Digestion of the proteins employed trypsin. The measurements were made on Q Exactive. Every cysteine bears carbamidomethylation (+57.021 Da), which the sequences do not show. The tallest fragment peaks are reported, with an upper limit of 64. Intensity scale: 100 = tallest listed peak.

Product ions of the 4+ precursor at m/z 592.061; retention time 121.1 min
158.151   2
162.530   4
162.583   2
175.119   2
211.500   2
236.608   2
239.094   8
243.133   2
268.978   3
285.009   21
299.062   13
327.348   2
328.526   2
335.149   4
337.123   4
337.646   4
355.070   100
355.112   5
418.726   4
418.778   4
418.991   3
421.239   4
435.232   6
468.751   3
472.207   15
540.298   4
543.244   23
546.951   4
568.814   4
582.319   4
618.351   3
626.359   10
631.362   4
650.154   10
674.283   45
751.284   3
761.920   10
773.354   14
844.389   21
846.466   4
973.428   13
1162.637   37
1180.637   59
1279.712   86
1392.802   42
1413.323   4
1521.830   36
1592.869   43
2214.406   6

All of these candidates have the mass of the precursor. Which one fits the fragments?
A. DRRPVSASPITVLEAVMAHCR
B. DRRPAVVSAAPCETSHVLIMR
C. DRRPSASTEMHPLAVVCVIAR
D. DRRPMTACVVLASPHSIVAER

A, peptide DRRPVSASPITVLEAVMAHCR.

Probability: 99%
Annotated peaks: 175.119: y1; 236.608: y3++; 243.133: internal-LE; 335.149: y2; 337.646: y5++; 435.232: b8++; 472.207: y3; 540.298: b10++; 543.244: y4; 582.319: b11-NH3++; 674.283: y5; 773.354: y6; 844.389: y7; 846.466: b16++; 973.428: y8; 1162.637: b11-H2O; 1180.637: b11; 1279.712: b12; 1392.802: b13; 1521.830: b14; 1592.869: b15